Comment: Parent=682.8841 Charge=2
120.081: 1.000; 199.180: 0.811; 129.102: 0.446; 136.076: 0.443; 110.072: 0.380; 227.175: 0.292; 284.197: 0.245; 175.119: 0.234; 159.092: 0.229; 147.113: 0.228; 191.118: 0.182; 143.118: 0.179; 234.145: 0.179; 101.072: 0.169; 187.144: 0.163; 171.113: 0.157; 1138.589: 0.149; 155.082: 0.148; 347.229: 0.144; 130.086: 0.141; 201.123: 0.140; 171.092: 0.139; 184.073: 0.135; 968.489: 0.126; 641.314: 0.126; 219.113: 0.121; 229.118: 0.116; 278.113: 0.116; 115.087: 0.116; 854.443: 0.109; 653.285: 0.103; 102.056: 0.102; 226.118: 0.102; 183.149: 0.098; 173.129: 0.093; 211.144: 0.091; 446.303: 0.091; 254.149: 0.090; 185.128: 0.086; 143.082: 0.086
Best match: ILGLNYNMVLSK
Posterior probability: 0.99
Molecular formula: C62H105N15O17S
Calculated monoisotopic mass: 1363.7534 Da
Bonds covered: 8 of 11
Precursor neutral mass: 1363.754 Da
Order not fixed by the main ion series: Y6-M8
Annotated peaks: 199.180: a2; 129.102: y1-H2O; 136.076: immonium Y; 227.175: b2; 284.197: b3; 147.113: y1; 234.145: y2; 1138.589: y10; 347.229: y3; 130.086: y1-NH3; 968.489: y8; 854.443: y7; 446.303: y4

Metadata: Organism(s): Neurospora crassa. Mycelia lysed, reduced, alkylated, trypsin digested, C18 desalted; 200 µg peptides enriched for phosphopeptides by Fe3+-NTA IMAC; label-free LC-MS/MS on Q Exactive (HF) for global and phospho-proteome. The sample: strain: FGSC 2489; genotype: wild type; medium: Vogel's salts, pre-grown on 2% sucrose; treatment: glucomannodextrins; dose: 2 mM; time: 2 minute. The peptides come from proteins digested with trypsin.